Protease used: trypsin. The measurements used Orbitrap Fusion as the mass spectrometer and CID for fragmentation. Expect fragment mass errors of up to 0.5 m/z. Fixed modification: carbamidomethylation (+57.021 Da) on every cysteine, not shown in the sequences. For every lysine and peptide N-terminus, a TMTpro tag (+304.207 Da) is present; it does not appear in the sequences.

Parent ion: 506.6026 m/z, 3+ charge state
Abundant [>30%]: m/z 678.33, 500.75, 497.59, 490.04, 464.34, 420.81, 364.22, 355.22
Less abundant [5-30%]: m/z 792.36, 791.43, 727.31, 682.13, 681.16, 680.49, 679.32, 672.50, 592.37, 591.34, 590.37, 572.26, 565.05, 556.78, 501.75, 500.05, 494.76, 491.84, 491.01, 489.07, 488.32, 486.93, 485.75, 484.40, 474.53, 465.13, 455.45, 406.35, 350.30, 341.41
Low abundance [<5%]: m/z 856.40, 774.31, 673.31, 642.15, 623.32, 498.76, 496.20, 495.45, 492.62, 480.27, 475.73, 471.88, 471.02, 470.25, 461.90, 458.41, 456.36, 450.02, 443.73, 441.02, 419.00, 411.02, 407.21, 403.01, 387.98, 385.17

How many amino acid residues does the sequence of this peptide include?
Residue count: 11.

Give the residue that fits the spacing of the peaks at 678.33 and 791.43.
The two peaks differ by 113.10; this matches leucine or isoleucine (L/I), residue mass 113.08.

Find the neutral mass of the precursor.
Multiplying (m/z − 1.00728) by 3 gives a neutral mass of 1516.786 Da.

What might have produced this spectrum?
TPSHLSSNSQR (0.99)

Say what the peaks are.
678.33: y6; 791.43: y7 +L; 406.35: b1 +T; 590.37: b3 +PS; 364.22: b4 2+ +H; 420.81: b5 2+ +L; 464.34: b6 2+ +S; 672.50: b10 2+; 572.26: b3-H2O; 455.45: b6-H2O 2+; 500.75: prec-H2O 3+; 679.32: y6 iso1; 792.36: y7 iso1

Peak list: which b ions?
b1, b3, b4, b5, b6 and b10.